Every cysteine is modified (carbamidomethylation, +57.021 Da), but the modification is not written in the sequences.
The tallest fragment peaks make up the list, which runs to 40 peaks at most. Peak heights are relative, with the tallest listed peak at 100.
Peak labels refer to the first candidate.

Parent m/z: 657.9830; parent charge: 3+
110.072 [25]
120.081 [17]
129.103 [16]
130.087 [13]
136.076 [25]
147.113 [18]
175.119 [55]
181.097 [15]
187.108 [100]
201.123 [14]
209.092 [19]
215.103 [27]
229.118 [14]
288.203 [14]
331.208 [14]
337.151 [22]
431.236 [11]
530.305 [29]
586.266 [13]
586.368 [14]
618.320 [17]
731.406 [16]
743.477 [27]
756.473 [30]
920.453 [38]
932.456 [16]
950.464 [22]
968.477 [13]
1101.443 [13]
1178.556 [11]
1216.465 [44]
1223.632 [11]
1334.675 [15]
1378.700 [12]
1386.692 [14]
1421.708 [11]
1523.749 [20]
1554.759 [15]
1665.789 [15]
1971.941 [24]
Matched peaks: 136.076 immonium Y, 175.119 y1, 187.108 a2, 201.123 int(VE-CO), 215.103 b2, 229.118 int(VE), 431.236 y3, 530.305 y4, 756.473 y6, 1216.465 b11, 1378.700 y12, 1971.941 p
Call: DVEYSPIASTDLIVQQR and a calcium ion in place of two protons (+37.947 Da), position not fixed by the fragments (weak, 40%)
Neutral mass: 1970.927 Da

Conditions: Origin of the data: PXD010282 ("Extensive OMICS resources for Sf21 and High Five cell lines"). Species listed for the study: Spodoptera frugiperda and Trichoplusia ni. Sample conditions: strain: Sf21; material: cells; extract: tryptic peptides, high pH reversed-phase prefractionated; method: MaxQuant Andromeda peak list, HCD FTMS. Cleaved with trypsin. Peaks come from MaxQuant's processed lists, in which most multiply charged fragments are given as 1+.